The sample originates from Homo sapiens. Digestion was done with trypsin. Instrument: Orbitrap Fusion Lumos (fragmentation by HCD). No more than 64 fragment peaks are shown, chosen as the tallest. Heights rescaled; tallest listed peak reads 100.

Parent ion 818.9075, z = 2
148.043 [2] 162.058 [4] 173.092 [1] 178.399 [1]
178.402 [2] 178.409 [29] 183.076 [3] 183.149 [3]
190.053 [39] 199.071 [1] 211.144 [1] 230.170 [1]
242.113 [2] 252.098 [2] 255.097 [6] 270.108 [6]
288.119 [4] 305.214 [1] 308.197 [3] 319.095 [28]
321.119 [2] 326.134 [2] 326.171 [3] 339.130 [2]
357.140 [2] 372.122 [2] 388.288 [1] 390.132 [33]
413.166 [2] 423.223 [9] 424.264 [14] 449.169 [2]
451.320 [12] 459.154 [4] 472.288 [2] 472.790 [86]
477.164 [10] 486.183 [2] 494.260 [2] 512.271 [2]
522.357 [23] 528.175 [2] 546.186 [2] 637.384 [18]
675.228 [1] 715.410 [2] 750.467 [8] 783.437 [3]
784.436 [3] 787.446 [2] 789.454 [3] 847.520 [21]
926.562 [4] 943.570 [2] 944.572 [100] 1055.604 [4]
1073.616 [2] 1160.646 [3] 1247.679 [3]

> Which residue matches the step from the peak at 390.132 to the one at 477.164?
The two peaks differ by 87.032; this matches serine (S), residue mass 87.032.

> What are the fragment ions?
451.32 y1 +K[+304.2071]; 522.36 y2 +A; 637.38 y3 +D; 750.47 y4 +L; 847.52 y5 +P; 944.57 y6 +P; 472.79 y6^2; 1073.62 y7 +E; 1160.65 y8 +S; 1247.68 y9 +S; 190.05 b1 +[+42.0106]-M[+15.9949]; 319.10 b2 +E; 390.13 b3 +A; 477.16 b4 +S; 926.56 y6-H2O; 1055.60 y7-H2O; 255.10 b2-CH4SO; 326.13 b3-CH4SO; 372.12 b3-H2O; 413.17 b4-CH4SO; 459.15 b4-H2O; 546.19 b5-H2O; 675.23 b6-H2O; 162.06 a1; 449.17 a4; 183.15 int PL-CO; 211.14 int PL; 270.11 int EAS-H2O; 288.12 int EAS; 308.20 int PPL; 326.17 int PLD; 423.22 int PPLD; 494.26 int PPLDA; 305.21 whole tag

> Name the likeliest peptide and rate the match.
1. [+42.0106]-M[+15.9949]EASSEPPLDAK[+304.2071]: very high, 99%

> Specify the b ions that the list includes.
b1, b2, b3 and b4.

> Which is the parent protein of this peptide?
COMM domain-containing protein 6 (COMMD6, Q7Z4G1), residues 1 to 12.